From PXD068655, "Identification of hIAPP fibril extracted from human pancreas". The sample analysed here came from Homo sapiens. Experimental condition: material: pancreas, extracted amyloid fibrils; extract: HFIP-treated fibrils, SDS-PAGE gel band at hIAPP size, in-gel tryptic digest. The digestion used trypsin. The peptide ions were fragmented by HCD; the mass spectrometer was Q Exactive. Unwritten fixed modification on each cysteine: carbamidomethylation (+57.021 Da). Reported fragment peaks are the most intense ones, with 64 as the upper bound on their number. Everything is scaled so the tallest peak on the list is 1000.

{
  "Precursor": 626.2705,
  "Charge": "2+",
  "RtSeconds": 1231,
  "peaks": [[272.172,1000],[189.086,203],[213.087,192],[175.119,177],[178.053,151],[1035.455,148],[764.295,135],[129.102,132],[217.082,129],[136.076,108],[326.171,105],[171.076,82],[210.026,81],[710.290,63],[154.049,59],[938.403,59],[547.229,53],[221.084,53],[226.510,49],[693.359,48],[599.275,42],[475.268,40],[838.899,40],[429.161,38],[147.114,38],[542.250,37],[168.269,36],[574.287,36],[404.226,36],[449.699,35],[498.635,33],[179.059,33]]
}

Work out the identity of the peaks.
Imm-Y at 136.076 | y1 at 175.119 | a2 at 189.086 | internal-PD at 213.087 | b2 at 217.082 | y2 at 272.172 | internal-PDL at 326.171 | b4 at 429.161 | b5 at 542.250 | y4 at 547.229 | y5 at 710.290 | internal-PDLYCD at 764.295 | y7 at 938.403 | y8 at 1035.455

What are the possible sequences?
1) SEPDLYCDPR (confidence 0.99)

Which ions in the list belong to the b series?
b2, b4 and b5.

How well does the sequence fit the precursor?
The computed m/z is 626.2692; the error is therefore +2.2 ppm.

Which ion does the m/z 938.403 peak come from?
You are looking at y7 at m/z 938.403, which corresponds to the last 7 residues (DLYCDPR), charge 1+.

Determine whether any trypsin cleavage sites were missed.
No site was missed.